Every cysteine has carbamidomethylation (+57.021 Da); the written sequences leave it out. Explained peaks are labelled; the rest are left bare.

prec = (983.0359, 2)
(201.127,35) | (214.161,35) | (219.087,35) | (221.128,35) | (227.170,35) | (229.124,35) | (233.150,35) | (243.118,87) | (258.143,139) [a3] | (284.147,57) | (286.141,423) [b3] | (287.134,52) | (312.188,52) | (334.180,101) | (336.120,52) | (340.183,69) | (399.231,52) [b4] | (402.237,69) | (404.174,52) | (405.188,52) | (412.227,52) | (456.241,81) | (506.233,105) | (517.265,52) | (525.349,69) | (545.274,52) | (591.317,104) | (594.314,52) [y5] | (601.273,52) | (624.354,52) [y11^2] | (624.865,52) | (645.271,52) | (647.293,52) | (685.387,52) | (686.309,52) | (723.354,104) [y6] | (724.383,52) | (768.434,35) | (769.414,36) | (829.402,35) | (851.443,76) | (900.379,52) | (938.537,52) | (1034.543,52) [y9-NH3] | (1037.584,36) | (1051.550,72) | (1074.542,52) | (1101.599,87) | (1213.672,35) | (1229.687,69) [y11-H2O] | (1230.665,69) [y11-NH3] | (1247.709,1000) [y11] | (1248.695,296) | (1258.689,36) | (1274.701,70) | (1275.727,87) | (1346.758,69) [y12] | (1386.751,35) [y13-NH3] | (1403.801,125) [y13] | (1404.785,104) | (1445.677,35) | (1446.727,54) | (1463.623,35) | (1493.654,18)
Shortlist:
1) DGLLYGVPVSIKENIGYK | good, 90%
Monoisotopic mass: 1964.0619 Da; Precursor mass error: -2.4 ppm; Intensity explained: 42%; Bonds covered: 7 of 17; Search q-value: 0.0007; Precursor neutral mass: 1964.057 Da; Stretches of unproven order: D1-L3, P8-K12, N14-K18

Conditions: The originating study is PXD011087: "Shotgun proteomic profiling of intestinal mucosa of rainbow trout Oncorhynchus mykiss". The sample is from Oncorhynchus mykiss. Sample details: material: posterior intestinal mucosa; treatment: Yersinia ruckeri biotype 2 (A7959-11) bath exposure; time: 3 days post exposure; extract: FASP tryptic digest. The digest was prepared with trypsin. Which instrument? TripleTOF 5600.